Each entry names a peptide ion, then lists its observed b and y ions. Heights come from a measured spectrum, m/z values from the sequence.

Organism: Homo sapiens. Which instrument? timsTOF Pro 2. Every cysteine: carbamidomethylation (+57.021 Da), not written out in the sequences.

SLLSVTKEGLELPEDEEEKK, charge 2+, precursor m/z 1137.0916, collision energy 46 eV
401.239 -- 68 (b4); 662.336 -- 55 (y5); 777.362 -- 99 (y6); 858.493 -- 46 (b8); 915.515 -- 93 (b9); 1003.458 -- 100 (y8);
1116.542 -- 12 (y9); 1270.725 -- 56 (b12); 1544.733 -- 56 (y13)

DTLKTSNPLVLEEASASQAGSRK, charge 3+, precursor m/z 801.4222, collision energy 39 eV
217.082 -- 60 (b2); 330.166 -- 47 (b3); 447.267 -- 43 (y4); 518.305 -- 41 (y5); 535.298 -- 100 (b10^2); 591.840 -- 55 (b11^2);
646.341 -- 46 (b6); 646.363 -- 59 (y6); 656.361 -- 86 (b12^2); 667.339 -- 74 (y13^2); 733.395 -- 32 (y7); 760.384 -- 7 (b7);
773.415 -- 24 (y15^2); 804.432 -- 36 (y8); 821.942 -- 94 (y16^2); 891.464 -- 49 (y9); 922.479 -- 40 (y18^2); 962.501 -- 64 (y10);
970.520 -- 45 (b9); 973.003 -- 68 (y19^2); 1037.050 -- 72 (y20^2); 1069.589 -- 37 (b10); 1091.544 -- 66 (y11); 1220.587 -- 28 (y12);
1432.739 -- 39 (y14)

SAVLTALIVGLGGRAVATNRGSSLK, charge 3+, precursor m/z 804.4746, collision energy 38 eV
371.229 -- 12 (b4); 472.277 -- 60 (b5); 630.363 -- 45 (y12^2); 647.383 -- 49 (y6); 654.904 -- 51 (b14^2); 656.398 -- 25 (b7);
687.384 -- 74 (y14^2); 769.482 -- 54 (b8); 772.437 -- 43 (y16^2); 821.971 -- 49 (y17^2); 868.550 -- 9 (b9); 878.513 -- 91 (y18^2);
883.020 -- 95 (b19^2); 925.572 -- 23 (b10); 935.055 -- 51 (y19^2); 970.574 -- 51 (y20^2); 1021.097 -- 100 (y21^2); 1038.656 -- 35 (b11);
1077.640 -- 53 (y22^2); 1127.174 -- 55 (y23^2); 1133.156 -- 38 (b24^2)

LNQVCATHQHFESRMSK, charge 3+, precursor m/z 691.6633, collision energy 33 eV
511.248 -- 51 (y8^2); 686.329 -- 71 (b6); 694.330 -- 34 (y11^2); 729.849 -- 98 (y12^2); 809.864 -- 54 (y13^2); 859.398 -- 60 (y14^2);
923.428 -- 100 (y15^2); 924.436 -- 61 (b8); 980.449 -- 54 (y16^2); 1021.488 -- 41 (y8)

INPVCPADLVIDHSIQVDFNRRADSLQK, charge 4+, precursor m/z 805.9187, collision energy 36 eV
228.134 -- 75 (b2); 325.187 -- 59 (b3); 424.255 -- 67 (b4); 475.287 -- 38 (y4); 584.286 -- 53 (b5); 617.836 -- 68 (y10^2);
752.376 -- 6 (b7); 788.913 -- 72 (y13^2); 845.455 -- 62 (y14^2); 957.501 -- 70 (y16^2); 994.001 -- 56 (b18^2); 1015.014 -- 32 (y17^2);
1071.556 -- 100 (y18^2); 1079.555 -- 36 (b10); 1177.632 -- 88 (y20^2); 1319.191 -- 72 (y23^2); 1399.206 -- 39 (y24^2)

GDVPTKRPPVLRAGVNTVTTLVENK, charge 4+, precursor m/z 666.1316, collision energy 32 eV
272.124 -- 66 (b3); 377.714 -- 80 (b7^2); 390.198 -- 64 (y3); 452.261 -- 57 (y8^2); 489.267 -- 71 (y4); 559.806 -- 73 (y10^2);
602.351 -- 54 (y5); 703.398 -- 62 (y6); 751.420 -- 66 (y14^2); 804.446 -- 40 (y7); 851.473 -- 60 (b8); 880.002 -- 81 (b17^2);
903.515 -- 53 (y8); 929.536 -- 46 (b18^2); 954.549 -- 49 (y18^2); 1030.584 -- 38 (b20^2); 1087.126 -- 100 (b21^2)